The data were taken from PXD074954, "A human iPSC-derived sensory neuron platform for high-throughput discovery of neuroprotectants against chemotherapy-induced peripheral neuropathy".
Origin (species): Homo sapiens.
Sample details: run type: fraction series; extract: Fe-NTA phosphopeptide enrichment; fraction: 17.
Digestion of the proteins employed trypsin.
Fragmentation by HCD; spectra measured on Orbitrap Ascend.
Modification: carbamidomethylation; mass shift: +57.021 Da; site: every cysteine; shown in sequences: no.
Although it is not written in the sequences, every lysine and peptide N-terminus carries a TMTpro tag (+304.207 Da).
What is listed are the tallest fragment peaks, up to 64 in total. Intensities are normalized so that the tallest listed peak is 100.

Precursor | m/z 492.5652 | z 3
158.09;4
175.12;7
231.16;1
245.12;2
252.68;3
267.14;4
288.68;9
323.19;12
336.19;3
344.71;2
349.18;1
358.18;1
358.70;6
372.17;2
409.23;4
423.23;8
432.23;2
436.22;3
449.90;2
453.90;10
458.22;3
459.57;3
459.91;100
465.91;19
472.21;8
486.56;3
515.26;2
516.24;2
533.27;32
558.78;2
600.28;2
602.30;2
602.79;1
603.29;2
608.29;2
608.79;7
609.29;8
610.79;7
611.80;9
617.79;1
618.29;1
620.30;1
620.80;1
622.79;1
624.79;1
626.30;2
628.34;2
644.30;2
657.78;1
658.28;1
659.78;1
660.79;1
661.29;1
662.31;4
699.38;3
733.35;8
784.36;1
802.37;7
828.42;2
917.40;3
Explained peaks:
158.09,y1-NH3+
175.12,y1+
231.16,b1++
245.12,y2-NH3+
267.14,y5++
288.68,b2++
323.19,b3-H3PO4++
349.18,y3+
358.70,b4-H3PO4++
372.17,b3++
423.23,b5-H3PO4++
436.22,y4+
459.91,p-H3PO4+++
472.21,b5++
486.56,p-H2O+++
515.26,y5-H2O+
516.24,y5-NH3+
533.27,y5+
558.78,b8-H3PO4++
602.30,b9-H3PO4++
644.30,y6-H2O+
662.31,y6+
733.35,y7+
802.37,y8-H3PO4+
917.40,y9-H3PO4+
Best match: RDS[Phospho]AEPSSSR - very high, 99%
Mods: phosphorylation on S3 | Formula: C49[13C]7H96N17[15N]2O25P | Theoretical neutral mass: 1474.6738 Da | Precursor error: -0.0 ppm | Intensity explained: 67% | Protein: Capping protein-inhibiting regulator of actin dynamics (CRACD, Q6ZU35) | Position in protein: 918-927